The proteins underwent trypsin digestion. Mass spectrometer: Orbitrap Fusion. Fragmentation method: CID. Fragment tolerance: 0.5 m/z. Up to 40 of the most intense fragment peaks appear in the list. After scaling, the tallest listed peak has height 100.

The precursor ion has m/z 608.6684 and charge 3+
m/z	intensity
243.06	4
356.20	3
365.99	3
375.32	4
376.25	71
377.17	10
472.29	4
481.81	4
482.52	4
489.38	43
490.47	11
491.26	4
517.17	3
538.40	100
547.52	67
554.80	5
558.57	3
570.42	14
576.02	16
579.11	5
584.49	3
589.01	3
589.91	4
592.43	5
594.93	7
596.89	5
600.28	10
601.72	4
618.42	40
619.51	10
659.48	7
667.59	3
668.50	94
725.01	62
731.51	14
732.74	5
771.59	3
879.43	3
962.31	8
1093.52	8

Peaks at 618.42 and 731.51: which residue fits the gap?
Difference 113.09, in line with leucine or isoleucine (L/I) (residue mass 113.08).

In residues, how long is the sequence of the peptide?
Residues: 11.

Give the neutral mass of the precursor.
1822.983 Da. Working: subtract the proton mass 1.00728 from the m/z, then multiply by 3.

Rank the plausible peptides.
{"(tmt)-EQS(ph)PQTLLELK(tmt)": 0.98}

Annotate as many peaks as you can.
- y1, 376.25
- y1+i, 377.17
- y2-17, 472.29
- b6-18(2+), 481.81
- y2, 489.38
- y2+i, 490.47
- b7-18(2+), 538.40
- b7(2+), 547.52
- b8-98(2+), 554.80
- precursor-98(3+), 576.02
- b8-18(2+), 594.93
- y3, 618.42
- b9-18(2+), 659.48
- b9(2+), 668.50
- b10(2+), 725.01
- y4, 731.51
- b5, 879.43
- b7, 1093.52

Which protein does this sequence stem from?
Protein phosphatase 1 regulatory inhibitor subunit 16B (Ppp1r16b, Q8VHQ3), residues 475 to 485.

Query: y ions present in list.
y1, y2, y3 and y4.

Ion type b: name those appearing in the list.
b5, b7, b9 and b10.

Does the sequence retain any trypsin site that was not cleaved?
Zero missed sites.